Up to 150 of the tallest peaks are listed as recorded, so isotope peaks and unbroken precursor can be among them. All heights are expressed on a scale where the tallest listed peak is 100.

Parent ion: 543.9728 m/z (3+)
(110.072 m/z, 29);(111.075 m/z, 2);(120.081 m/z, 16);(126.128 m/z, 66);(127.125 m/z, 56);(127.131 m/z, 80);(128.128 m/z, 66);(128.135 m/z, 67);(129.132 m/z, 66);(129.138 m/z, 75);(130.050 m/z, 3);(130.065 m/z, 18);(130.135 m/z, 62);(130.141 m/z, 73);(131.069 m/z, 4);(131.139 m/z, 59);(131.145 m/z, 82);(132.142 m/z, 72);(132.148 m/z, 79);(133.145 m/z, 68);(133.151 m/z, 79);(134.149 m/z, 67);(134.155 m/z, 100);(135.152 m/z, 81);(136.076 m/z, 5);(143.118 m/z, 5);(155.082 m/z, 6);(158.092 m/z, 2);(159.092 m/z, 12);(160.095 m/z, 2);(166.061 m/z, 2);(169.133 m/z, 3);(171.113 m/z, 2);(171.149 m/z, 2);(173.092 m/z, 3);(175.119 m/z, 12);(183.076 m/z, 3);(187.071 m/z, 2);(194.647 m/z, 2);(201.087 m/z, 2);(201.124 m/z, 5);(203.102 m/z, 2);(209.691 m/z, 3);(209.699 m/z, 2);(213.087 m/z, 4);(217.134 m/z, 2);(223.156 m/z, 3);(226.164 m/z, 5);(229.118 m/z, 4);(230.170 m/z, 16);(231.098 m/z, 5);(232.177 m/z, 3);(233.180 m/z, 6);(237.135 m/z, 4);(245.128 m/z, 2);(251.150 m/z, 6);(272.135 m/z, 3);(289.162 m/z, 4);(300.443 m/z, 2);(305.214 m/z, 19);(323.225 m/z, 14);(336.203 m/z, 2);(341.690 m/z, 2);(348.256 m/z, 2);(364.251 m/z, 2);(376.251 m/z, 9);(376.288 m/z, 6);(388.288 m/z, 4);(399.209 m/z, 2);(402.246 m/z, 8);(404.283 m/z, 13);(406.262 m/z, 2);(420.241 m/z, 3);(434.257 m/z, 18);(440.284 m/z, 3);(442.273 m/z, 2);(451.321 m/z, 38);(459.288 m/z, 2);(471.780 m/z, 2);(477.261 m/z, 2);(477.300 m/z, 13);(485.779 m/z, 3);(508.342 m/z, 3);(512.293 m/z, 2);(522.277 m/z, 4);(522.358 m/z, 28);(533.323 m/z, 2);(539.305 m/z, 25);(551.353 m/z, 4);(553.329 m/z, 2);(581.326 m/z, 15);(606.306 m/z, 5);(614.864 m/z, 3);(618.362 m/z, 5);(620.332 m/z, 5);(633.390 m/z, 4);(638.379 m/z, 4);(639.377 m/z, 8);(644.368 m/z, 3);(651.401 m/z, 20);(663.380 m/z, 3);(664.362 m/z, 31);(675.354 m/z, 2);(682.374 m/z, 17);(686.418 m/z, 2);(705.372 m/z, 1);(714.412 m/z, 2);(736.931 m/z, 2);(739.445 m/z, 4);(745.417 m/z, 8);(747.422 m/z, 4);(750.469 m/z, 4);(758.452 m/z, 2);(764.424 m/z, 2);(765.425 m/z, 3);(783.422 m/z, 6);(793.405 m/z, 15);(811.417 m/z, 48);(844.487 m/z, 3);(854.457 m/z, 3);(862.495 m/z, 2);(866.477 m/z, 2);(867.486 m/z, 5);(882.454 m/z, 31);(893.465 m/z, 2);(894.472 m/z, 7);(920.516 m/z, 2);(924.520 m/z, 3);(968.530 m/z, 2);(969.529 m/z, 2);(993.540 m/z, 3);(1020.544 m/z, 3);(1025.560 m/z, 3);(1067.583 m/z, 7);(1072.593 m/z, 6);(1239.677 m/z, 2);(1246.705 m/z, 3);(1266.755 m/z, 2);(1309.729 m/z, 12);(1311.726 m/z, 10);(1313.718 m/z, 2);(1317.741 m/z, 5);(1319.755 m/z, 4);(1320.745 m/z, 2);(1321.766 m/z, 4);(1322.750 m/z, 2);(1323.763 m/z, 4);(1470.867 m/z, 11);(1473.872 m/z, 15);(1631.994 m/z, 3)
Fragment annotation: reporter at 134.155, reporter at 131.145, reporter at 135.152, reporter at 127.131, reporter at 132.148, reporter at 133.151, reporter at 129.138, reporter at 130.141, reporter at 132.142, reporter at 133.145, reporter at 128.135, reporter at 134.149, reporter at 129.132, reporter at 128.128, reporter at 126.128, reporter at 130.135, reporter at 131.139, reporter at 127.125, immonium H at 110.072, y4 at 539.305, cleaved tag at 305.214, b2 at 477.300, y1 at 175.119, immonium W at 159.092, b1 at 376.251, y3 at 402.246, y4-NH3 at 522.277, y2 at 289.162, y5 at 638.379, y2-NH3 at 272.135, b3 at 663.380, immonium H iso1 at 111.075, b5 at 893.465, y1-NH3 at 158.092, immonium W iso1 at 160.095, b2-H2O at 459.288, b4 at 764.424, a1 at 348.256, y7 at 866.477
Top candidate: [+304.2071]-ATWTEVVHINR 99%
Modifications: a TMTpro tag on the N-terminus; Chemical formula: C67[13C]7H117N19[15N]2O20; Precursor error: +0.4 ppm; Protein: Dual specificity calcium/calmodulin-dependent 3',5'-cyclic nucleotide phosphodiesterase 1C (PDE1C, Q14123); Order taken from the database: none

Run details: The biological source of the sample is Homo sapiens. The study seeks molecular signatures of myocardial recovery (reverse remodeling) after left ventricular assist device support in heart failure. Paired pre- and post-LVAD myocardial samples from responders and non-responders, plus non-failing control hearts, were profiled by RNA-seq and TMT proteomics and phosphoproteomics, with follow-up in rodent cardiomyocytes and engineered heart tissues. Peptides were generated by digestion with trypsin. MS/MS acquired on Q Exactive HF-X. Charge deconvolution was applied to those fragments whose charge was readable.